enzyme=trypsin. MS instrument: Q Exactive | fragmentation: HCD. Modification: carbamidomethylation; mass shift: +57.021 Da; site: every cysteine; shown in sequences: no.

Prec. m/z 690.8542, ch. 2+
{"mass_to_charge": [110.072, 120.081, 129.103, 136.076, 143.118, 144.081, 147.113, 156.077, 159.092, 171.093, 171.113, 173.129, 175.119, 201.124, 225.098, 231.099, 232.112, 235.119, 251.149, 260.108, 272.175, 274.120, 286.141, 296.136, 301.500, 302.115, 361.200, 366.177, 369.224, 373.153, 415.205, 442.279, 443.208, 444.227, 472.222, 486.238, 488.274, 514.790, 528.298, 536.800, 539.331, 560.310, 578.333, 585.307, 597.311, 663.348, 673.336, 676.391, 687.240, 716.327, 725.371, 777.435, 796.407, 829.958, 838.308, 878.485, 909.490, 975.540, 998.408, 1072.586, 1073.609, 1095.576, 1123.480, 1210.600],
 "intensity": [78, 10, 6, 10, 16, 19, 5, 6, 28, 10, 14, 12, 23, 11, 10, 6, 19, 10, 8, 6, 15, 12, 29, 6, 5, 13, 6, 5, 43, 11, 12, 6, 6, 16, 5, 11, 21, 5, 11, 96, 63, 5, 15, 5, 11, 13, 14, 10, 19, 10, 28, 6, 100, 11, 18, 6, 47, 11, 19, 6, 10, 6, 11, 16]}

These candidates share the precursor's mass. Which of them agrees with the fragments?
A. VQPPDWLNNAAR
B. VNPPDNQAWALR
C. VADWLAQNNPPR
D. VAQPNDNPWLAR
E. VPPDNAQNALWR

Which one? C, VADWLAQNNPPR. Matches among the b and y ions: 1 for A, 1 for B, 13 for C, 3 for D and 2 for E.

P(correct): 99%
Annotation:
  175.119 y1
  272.175 y2
  369.224 y3
  597.311 y5
  725.371 y6
  796.407 y7
  909.490 y8
  1095.576 y9
  1210.600 y10
  171.113 b2
  286.141 b3
  472.222 b4
  585.307 b5
  143.118 a2
  444.227 a4
  373.153 internal-ADW
  486.238 internal-ADWL
  159.092 Imm-W